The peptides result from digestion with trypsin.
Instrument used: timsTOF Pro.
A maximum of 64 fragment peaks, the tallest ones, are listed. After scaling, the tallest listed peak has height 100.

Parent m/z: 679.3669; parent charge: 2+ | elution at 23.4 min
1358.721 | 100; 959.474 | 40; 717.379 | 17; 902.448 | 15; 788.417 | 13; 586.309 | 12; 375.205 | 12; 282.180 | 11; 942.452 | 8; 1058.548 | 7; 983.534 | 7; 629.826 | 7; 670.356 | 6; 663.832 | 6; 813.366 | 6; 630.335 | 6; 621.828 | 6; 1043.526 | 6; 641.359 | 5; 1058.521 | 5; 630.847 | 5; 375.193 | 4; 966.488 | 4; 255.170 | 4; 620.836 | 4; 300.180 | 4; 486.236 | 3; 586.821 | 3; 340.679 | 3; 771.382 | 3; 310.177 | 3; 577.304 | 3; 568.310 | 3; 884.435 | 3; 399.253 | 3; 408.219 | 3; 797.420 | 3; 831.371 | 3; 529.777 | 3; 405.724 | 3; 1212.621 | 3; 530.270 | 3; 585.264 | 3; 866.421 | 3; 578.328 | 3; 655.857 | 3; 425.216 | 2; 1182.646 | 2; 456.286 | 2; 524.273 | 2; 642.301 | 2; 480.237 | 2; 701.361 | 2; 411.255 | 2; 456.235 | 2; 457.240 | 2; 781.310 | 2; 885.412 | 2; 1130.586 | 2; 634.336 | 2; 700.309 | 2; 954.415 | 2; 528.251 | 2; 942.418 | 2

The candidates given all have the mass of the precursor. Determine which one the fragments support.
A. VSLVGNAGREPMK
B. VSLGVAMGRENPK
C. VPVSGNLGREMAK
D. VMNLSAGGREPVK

Answer: A

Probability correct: 99%
Annotation: 375.21 = y3 | 717.38 = y6 | 788.42 = y7 | 902.45 = y8 | 959.47 = y9 | 480.24 = y9²⁺ | 1058.55 = y10 | 529.78 = y10²⁺ | 586.31 = y11²⁺ | 629.83 = y12²⁺ | 399.25 = b4 | 456.29 = b5 | 641.36 = b7 | 983.53 = b10 | 486.24 = y4-H2O | 771.38 = y7-NH3 | 884.44 = y8-H2O | 885.41 = y8-NH3 | 942.45 = y9-NH3 | 577.30 = y11-H2O²⁺ | 620.84 = y12-H2O²⁺ | 282.18 = b3-H2O | 966.49 = b10-NH3 | 670.36 = precursor-H2O²⁺